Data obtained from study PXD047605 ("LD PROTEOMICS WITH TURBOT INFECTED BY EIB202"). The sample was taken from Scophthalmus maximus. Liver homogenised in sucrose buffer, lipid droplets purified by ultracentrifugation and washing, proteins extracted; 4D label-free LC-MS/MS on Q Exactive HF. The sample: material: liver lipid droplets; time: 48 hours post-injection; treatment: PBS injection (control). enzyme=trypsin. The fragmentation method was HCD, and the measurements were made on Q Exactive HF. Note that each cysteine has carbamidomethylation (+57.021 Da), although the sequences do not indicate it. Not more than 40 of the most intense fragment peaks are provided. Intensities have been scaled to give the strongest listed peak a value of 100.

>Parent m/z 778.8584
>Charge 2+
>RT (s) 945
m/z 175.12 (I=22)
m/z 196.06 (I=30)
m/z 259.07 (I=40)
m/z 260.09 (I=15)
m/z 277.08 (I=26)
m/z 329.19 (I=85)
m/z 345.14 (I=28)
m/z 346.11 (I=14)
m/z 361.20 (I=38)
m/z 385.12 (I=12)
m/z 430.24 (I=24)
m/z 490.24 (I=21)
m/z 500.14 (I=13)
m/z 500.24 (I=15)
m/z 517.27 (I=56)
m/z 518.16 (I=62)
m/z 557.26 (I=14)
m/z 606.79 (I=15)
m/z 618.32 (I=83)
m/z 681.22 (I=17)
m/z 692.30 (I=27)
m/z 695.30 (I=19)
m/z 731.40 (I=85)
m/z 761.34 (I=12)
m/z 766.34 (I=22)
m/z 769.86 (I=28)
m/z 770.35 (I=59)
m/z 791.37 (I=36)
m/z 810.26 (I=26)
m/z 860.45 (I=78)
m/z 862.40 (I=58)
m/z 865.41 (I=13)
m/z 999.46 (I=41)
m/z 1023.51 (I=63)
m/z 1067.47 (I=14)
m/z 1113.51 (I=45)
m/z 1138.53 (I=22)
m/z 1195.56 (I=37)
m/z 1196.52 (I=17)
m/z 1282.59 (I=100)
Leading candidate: TGADVNHAVSDEWR
Assignment confidence: 99%
PTMs: none
Elemental formula: C65H97N21O24
Calculated monoisotopic mass: 1555.7015 Da
Error: +0.5 ppm
Bond coverage: 9 of 13
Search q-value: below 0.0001
Neutral mass: 1555.702 Da
Residues the ladder does not order: T1-D4, S10-D11
Peak labels:
y1	175.12
b4	345.14
y2	361.20
y3	490.24
y8 2+	500.24
y9 2+	557.26
y10 2+	606.79
y5	692.30
b7	695.30
b8	766.34
precursor-H2O 2+	769.86
precursor-NH3 2+	770.35
y6	791.37
y7	862.40
b9	865.41
y8	999.46
b11	1067.47
y9	1113.51
y10-NH3	1195.56
b12	1196.52
Apparently also in the isolation window: EM[+15.9949]SGDYELTSTPGR [z=2] - b2 277.08, y3 329.19, y4 430.24, y5 517.27, y6 618.32, y7 731.40, y8 860.45, y9 1023.51, y10 1138.53, y12 1282.59